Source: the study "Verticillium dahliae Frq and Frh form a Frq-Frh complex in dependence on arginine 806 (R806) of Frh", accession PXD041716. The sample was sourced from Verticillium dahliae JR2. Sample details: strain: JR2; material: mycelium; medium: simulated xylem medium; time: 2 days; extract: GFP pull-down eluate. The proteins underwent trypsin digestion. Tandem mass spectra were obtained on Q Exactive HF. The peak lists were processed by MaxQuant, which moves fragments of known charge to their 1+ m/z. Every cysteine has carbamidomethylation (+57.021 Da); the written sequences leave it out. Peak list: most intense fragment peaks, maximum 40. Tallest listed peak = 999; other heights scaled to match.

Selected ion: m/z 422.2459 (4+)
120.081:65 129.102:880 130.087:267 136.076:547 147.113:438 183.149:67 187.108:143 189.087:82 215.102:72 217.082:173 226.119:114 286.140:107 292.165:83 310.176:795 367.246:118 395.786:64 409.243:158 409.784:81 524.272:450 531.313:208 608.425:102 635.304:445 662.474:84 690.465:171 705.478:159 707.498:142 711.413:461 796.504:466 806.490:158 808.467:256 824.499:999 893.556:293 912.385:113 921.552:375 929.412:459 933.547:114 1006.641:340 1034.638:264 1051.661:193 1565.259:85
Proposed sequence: TDKPLRLPLQDVYK
Confidence: very strong, 99%
Calculated monoisotopic mass: 1684.9512 Da; Error: +1.9 ppm; Matched intensity: 77%; Bond coverage: 9 of 13; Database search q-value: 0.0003; Observed mass: 1684.954 Da; Cleavage: one end was not made by the enzyme; Stretches of unproven order: T1-D2, K3-R6
Annotation:
mz,ion
129.102,y1-H2O
130.087,y1-NH3
136.076,Imm-Y
147.113,y1
187.108,int DV-CO
189.087,a2
215.102,int DV
217.082,b2
292.165,y2-H2O
310.176,y2
367.246,int PLR
409.243,y3
524.272,y4
635.304,y5-NH3
690.465,int PLRLPL
711.413,b6
796.504,a7
806.490,b7-H2O
824.499,b7
893.556,a8
921.552,b8
1006.641,a9
1034.638,b9